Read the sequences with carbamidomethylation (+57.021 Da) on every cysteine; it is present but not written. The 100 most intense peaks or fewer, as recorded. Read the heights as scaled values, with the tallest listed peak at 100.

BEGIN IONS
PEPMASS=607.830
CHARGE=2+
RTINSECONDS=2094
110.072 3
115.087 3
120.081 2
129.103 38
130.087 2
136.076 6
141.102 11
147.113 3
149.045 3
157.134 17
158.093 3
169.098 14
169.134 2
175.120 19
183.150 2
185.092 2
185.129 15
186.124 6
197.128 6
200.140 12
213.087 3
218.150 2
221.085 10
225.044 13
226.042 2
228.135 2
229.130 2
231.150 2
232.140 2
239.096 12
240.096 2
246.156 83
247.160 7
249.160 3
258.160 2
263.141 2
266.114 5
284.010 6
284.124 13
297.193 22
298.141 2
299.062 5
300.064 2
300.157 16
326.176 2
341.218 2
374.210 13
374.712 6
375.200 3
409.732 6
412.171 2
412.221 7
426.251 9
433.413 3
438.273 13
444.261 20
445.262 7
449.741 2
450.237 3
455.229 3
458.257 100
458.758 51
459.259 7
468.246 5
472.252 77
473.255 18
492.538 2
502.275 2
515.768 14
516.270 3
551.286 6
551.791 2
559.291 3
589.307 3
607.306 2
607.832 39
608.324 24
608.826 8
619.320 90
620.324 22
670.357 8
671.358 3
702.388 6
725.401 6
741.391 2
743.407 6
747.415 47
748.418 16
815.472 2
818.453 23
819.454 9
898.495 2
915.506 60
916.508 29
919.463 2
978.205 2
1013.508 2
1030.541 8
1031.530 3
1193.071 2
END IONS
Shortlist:
#1 LADPAKFPEAR, confident, 99%
Calculated monoisotopic mass: 1213.6455 Da
Share of listed intensity explained: 80%
Neutral mass: 1213.645 Da
Interpreted peaks:
* 175.12 = y_1
* 246.16 = y_2
* 375.20 = y_3
* 472.25 = y_4
* 619.32 = y_5
* 747.42 = y_6
* 374.21 = y_6++
* 818.45 = y_7
* 409.73 = y_7++
* 915.51 = y_8
* 458.26 = y_8++
* 1030.54 = y_9
* 515.77 = y_9++
* 551.29 = y_10++
* 185.13 = b_2
* 300.16 = b_3
* 468.25 = b_5
* 743.41 = b_7
* 158.09 = y_1-NH3
* 229.13 = y_2-NH3
* 455.23 = y_4-NH3
* 449.74 = y_8-NH3++
* 1013.51 = y_9-NH3
* 450.24 = b_5-H2O
* 725.40 = b_7-H2O
* 412.22 = b_8-NH3++
* 157.13 = a_2
* 607.83 = p++
* 141.10 = int(PA-CO)
* 169.10 = int(PA)
* 185.09 = int(DP-CO)
* 200.14 = int(AK)
* 213.09 = int(DP)
* 284.12 = int(ADP)
* 297.19 = int(PAK)
* 298.14 = int(PEA)
* 444.26 = int(PAKF)
* 670.36 = int(PAKFPE)
* 120.08 = imm F
* 247.16 = y_2 iso1
* 374.71 = y_6++ iso1
* 445.26 = int(PAKF) iso1
* 458.76 = y_8++ iso1
* 459.26 = y_8++ iso2
* 473.26 = y_4 iso1
* 516.27 = y_9++ iso1
* 551.79 = y_10++ iso1
* 620.32 = y_5 iso1
* 671.36 = int(PAKFPE) iso1
* 748.42 = y_6 iso1
* 819.45 = y_7 iso1
* 916.51 = y_8 iso1

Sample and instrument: The sample comes from Homo sapiens. Fragmentation technique: HCD.